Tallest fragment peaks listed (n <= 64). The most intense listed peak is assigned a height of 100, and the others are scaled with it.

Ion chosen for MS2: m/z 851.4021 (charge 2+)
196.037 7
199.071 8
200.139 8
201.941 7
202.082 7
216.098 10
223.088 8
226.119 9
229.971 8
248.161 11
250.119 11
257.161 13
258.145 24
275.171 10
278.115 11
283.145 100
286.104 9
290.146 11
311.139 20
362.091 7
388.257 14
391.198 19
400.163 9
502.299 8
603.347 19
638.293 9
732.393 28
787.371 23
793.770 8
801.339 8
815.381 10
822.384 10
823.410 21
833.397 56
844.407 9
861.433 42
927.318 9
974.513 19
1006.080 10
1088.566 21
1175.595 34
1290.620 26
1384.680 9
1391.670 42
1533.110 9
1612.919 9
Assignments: 202.082 SN internal, 216.098 TN internal, 257.161 y2-18, 258.145 y2-17, 275.171 y2, 283.145 a2, 311.139 b2, 388.257 y3, 502.299 y4, 603.347 y5, 732.393 y6, 844.407 y7-17, 861.433 y7, 974.513 y8, 1088.566 y9, 1175.595 y10, 1290.620 y11, 1391.670 y12
Assignment: FYTDSNLEETNLQK
Confidence: 99%
Other contenders: none
PTMs: none | Chemical formula: C74H112N18O28 | Bond coverage: 11 of 13 | Neutral mass: 1700.790 Da | Residues whose order the peaks leave open: F1-Y2, Q13-K14

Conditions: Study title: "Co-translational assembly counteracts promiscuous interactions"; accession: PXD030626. Source organism: Saccharomyces cerevisiae. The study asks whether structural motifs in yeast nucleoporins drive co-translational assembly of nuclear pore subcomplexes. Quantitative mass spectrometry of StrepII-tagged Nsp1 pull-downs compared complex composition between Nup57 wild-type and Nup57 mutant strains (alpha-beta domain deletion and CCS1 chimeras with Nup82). Protein cleavage by trypsin. The peptides were measured on Orbitrap Fusion Lumos. Charge deconvolution was applied to those fragments whose charge was readable.